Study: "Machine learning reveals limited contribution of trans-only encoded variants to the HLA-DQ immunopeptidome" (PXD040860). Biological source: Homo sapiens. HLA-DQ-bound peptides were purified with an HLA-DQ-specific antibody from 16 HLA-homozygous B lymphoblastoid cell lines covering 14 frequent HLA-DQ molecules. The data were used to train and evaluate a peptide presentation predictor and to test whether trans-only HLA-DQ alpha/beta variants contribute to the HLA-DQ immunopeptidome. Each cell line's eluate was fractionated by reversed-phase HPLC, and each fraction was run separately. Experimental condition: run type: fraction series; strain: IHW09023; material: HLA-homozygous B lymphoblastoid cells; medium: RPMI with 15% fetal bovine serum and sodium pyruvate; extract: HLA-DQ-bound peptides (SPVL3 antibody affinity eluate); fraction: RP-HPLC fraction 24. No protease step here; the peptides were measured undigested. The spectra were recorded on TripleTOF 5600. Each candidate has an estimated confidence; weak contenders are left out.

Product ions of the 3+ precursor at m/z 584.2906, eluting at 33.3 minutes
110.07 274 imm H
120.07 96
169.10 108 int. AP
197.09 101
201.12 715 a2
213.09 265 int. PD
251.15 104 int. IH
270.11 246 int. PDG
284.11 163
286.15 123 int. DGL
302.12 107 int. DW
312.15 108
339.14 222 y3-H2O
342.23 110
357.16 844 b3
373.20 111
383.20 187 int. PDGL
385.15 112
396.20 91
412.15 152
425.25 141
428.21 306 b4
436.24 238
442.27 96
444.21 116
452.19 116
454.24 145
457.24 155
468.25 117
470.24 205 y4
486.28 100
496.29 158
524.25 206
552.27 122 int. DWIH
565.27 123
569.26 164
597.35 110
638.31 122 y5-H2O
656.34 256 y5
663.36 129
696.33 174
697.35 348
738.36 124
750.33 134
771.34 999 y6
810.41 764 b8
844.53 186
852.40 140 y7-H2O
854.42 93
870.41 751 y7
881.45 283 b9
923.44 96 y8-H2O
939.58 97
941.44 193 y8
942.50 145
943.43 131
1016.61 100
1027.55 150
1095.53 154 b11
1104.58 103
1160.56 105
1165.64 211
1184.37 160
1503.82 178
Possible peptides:
* DIQAPDGLAVDWIHSN (prob. 0.90)
Modified residues: none
Molecular formula: C77H115N21O26
Calculated monoisotopic mass: 1749.8322 Da
Mass error: +10.1 ppm
Matched intensity: 58%
Protein match: Low-density lipoprotein receptor (LDLR, P01130)
Protein positions: 472-487
Protein's organism: Homo sapiens
Residues the ladder does not order: D1-Q3, P5-L8, I13-N16